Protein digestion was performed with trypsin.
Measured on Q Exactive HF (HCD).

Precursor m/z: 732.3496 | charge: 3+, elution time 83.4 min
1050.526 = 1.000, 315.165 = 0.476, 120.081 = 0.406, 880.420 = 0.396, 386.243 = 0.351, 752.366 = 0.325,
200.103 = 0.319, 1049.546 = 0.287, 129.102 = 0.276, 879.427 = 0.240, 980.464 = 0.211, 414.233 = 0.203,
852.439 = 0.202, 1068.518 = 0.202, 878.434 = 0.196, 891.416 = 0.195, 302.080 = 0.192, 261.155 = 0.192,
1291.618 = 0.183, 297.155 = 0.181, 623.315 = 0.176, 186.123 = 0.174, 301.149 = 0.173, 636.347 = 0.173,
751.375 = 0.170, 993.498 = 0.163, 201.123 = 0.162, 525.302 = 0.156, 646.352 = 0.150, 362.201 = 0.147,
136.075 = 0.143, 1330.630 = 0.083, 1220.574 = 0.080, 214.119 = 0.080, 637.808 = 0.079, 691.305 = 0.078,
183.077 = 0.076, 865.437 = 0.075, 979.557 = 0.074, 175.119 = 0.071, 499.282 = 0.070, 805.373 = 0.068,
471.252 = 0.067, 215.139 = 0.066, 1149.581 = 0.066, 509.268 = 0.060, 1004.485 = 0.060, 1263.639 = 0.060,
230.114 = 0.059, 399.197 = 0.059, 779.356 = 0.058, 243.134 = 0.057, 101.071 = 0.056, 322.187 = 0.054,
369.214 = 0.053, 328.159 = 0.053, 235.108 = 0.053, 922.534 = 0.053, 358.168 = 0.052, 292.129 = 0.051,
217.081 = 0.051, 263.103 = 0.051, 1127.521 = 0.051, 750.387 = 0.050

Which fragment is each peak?
Imm-F at 120.081 | y1-H2O at 129.102 | y2 at 261.155 | y3 at 362.201 | y4 at 509.268 | b5 at 525.302 | y5 at 623.315 | y6 at 752.366 | b8 at 852.439 | y7 at 865.437 | y8 at 980.464 | b10-H2O at 1050.526 | b10 at 1068.518 | y9 at 1127.521 | b12 at 1330.630

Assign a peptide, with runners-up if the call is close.
KLGPEPTETDFDLENFTNK
Reliability: strong, 90%
Close rivals: none

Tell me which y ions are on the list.
y2, y3, y4, y5, y6, y7, y8 and y9.

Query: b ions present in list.
b5, b8, b10 and b12.